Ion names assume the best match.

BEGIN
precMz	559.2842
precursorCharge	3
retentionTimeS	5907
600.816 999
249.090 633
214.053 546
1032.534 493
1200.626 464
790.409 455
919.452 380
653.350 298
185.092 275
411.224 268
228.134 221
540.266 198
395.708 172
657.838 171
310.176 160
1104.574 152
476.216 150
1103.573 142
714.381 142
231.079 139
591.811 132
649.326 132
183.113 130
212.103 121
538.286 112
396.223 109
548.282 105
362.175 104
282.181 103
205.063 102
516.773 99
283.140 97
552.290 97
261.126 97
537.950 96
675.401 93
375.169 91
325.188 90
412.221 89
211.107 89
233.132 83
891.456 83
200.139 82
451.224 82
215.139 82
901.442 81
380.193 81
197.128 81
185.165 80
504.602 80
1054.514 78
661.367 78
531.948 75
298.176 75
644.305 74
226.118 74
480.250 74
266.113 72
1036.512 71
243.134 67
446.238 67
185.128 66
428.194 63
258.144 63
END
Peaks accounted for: b7+ = 901.442, b7++ = 451.224, y4-NH3++ = 211.107, y6-H2O+ = 644.305
Call: GYHPWLFISHGFSK
ID confidence: 0.60
Measured neutral mass: 1674.831 Da

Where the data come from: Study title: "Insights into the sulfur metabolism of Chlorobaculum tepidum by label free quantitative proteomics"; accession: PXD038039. Species sampled: Chlorobaculum tepidum TLS. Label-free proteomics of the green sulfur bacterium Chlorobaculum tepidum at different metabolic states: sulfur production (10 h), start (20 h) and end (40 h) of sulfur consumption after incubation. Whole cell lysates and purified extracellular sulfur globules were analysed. Sample details: material: whole cell lysate; time: 40 hours post incubation. Protein digestion was performed with trypsin. Peptides were fragmented with HCD.